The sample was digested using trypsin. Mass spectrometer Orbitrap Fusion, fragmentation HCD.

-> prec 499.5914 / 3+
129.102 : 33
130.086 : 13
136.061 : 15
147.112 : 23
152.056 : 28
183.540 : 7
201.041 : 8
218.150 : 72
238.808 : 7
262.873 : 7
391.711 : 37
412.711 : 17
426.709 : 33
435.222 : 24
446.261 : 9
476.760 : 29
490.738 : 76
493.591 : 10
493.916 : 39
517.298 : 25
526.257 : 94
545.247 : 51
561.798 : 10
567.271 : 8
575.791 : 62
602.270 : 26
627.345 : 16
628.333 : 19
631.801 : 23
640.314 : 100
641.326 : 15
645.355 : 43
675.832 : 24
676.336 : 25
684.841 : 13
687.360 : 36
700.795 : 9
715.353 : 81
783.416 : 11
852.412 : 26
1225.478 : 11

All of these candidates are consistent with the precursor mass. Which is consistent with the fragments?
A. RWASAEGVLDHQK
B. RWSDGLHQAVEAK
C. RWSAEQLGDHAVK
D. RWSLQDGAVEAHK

The answer is B. Matched b and y ions stand at 2 for A, 17 for B, 2 for C and 2 for D.

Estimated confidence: secure, 99%
Peak assignments: 129.102 is y1-H2O | 130.086 is y1-NH3 | 147.112 is y1 | 218.150 is y2 | 391.711 is y7++ | 426.709 is b7++ | 446.261 is y4 | 476.760 is y9++ | 490.738 is b8++ | 493.591 is p-H2O+++ | 493.916 is p-NH3+++ | 517.298 is y5 | 526.257 is b9++ | 545.247 is b4 | 575.791 is b10++ | 602.270 is b5 | 627.345 is y6-H2O | 628.333 is y6-NH3 | 631.801 is b11-NH3++ | 640.314 is b11++ | 645.355 is y6 | 675.832 is b12++ | 676.336 is b12++ iso1 | 687.360 is a6 | 715.353 is b6 | 852.412 is b7